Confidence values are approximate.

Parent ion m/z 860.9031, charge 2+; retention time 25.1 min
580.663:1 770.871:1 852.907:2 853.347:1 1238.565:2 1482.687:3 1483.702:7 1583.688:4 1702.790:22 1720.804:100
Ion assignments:
y9	1238.565
y11 +PF	1482.687
precursor	1720.804
Assignment: HTPFHNNYRPQFY [0.60]; else none of these [0.40]
Neutral mass: 1719.792 Da

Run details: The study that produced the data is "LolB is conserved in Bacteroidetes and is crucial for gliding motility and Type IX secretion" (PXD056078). Taxonomy: Flavobacterium johnsoniae. Cleavage enzyme: trypsin. Instrument used: timsTOF Pro.